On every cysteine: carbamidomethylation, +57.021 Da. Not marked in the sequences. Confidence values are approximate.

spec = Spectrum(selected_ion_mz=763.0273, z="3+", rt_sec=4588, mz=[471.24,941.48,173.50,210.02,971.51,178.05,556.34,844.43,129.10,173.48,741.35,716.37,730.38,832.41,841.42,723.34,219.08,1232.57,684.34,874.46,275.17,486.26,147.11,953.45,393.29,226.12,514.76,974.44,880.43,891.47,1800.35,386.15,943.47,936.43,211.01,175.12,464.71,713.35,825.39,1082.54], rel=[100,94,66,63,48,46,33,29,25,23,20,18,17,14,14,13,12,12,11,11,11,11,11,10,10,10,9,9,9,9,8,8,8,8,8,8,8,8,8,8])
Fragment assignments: y1+ +K (147.11) | y3+ +GA (275.17) | y6+ +PAL (556.34) | y7+ +C (716.37) | y9+ +GA (844.43) | y10+ +P (941.48) | y10++ (471.24) | y11++ +S (514.76) | y20++ (841.42) | b11+ (974.44) | y1-H2O+ (129.10) | y20-H2O++ (832.41) | internal PGA (226.12) | internal PGAC (386.15)
Top candidate: SSSSGAEPSALGGGGGSPGACPALGAK (prob. 90%)
Modifications: only the fixed ones
Formula: C92H151N29O37S
Calculated monoisotopic mass: 2286.0546 Da
Precursor mass error: +2.4 ppm
Bond coverage: 9 of 26
Species: Mus musculus
Termini: one end was not made by the enzyme
Order not fixed by the main ion series: S1-E7, P8-L11, G19-A20, P22-L24, G25-A26

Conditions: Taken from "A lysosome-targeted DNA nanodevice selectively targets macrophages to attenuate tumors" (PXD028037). Source species: Mus musculus. Digestion was done with trypsin. The spectra come from Orbitrap Fusion Lumos, and fragmentation was by HCD.